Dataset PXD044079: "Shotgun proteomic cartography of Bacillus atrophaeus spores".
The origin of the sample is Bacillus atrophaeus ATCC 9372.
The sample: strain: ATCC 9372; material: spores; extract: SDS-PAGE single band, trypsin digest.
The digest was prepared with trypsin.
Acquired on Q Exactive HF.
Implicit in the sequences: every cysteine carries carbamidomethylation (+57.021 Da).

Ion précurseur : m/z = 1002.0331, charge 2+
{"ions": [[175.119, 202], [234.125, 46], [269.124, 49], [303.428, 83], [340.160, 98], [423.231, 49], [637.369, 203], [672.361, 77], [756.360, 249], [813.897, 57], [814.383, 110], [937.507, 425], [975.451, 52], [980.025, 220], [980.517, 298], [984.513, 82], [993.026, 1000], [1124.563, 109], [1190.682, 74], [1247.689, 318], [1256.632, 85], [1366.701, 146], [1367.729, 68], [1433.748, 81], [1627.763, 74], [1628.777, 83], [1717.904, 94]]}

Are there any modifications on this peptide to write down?
No, none.

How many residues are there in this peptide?
Peptide length = 18 residues.

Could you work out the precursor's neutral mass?
Mass (neutral) 2002.052 Da, computed as (m/z − 1.00728) × 2.

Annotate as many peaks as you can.
y1 = 175.12, y3 = 423.23, y5 = 637.37, y10 = 1190.68, y11 = 1247.69, y13 = 1433.75, y16 = 1717.90, y17(2+) = 937.51, b7 = 756.36, b11 = 1124.56, b13 = 1366.70, b2-NH3 = 269.12, b3-NH3 = 340.16, precursor-H2O(2+) = 993.03

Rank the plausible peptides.
- ERAVNGEGPTLIETLTFR, high, 99%

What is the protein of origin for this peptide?
Pyruvate dehydrogenase E1 component subunit alpha (BATR1942_05060, A0ABN3Z841), residues 253 to 270.

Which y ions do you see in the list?
y1, y3, y5, y10, y11, y13, y16 and y17.